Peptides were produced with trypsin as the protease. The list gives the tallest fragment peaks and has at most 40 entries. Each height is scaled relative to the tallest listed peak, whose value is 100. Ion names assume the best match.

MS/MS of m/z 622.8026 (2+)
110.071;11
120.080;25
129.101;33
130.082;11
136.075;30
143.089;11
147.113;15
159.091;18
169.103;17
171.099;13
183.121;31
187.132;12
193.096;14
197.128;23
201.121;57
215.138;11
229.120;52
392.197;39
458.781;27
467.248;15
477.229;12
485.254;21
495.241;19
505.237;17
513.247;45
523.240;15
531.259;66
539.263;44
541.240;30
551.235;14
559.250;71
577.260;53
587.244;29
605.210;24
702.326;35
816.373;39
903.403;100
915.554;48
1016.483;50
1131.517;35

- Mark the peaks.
  y1	147.113
y4	392.197
y5	539.263
y6	702.326
y7	816.373
y8	903.403
y9	1016.483
y10	1131.517
b2	229.120
y1-H2O	129.101
a2	201.121
immonium F	120.080
immonium Y	136.075

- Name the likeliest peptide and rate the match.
  LDLSNYFGGMK
P(correct): 0.99

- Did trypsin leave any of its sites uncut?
  No site was missed.

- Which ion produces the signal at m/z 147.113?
  Peak at m/z 147.113, assigned y1: the last residue (K), charge 1+.

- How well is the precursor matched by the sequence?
  The theoretical value, m/z 622.8026, yields a relative error of 0.0 ppm.